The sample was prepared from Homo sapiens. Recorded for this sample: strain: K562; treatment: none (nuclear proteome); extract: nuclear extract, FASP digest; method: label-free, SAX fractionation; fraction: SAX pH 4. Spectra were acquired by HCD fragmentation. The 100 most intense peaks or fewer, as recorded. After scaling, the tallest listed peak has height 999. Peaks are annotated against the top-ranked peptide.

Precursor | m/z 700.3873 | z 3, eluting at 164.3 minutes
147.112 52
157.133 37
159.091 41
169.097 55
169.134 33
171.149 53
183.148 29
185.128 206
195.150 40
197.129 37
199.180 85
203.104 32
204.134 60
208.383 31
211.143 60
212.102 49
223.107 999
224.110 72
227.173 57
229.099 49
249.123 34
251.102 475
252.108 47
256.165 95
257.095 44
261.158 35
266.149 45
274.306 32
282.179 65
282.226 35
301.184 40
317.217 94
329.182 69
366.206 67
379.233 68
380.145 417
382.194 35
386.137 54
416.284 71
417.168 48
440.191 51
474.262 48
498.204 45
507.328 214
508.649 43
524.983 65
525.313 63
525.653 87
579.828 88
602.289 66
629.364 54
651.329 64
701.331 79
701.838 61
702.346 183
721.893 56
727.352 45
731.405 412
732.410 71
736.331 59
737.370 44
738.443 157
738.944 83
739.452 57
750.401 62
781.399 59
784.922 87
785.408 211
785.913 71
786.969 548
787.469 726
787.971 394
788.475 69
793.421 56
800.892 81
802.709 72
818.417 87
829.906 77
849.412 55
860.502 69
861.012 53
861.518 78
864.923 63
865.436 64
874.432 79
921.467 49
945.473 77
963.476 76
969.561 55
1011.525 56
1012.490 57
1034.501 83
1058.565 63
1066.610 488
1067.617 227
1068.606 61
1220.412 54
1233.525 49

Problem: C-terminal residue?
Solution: Lysine, written K.

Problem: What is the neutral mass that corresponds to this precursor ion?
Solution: A neutral mass of 2098.140 Da follows from (m/z − 1.00728) × 3.

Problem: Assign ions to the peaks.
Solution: 147.112 y1 +K, 204.134 y2 +G, 317.217 y3 +L, 416.284 y4 +V, 969.561 y9, 1066.610 y10 +P, 738.443 y14^2, 786.969 y15^2 +P, 860.502 y16^2 +F, 251.102 b2 +SY, 380.145 b3 +E, 727.352 b13-18^2, 223.107 a2, 266.149 int(PPA), 282.179 int(PAL), 379.233 int(PPAL), 507.328 int(PPALK), 651.329 int(PPEDLV), 224.110 a2 isotope, 252.108 b2 isotope, 738.944 y14^2 isotope, 739.452 y14^2 2nd isotope, 787.469 y15^2 isotope, 787.971 y15^2 2nd isotope, 788.475 y15^2 3rd isotope, 1067.617 y10 isotope

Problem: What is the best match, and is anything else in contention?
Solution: SYEFPPALKPPEDLVVLGK (0.99)

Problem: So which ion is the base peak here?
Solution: m/z 223.107 corresponds to a2, i.e. the first 2 residues (SY), charge 1+, minus CO.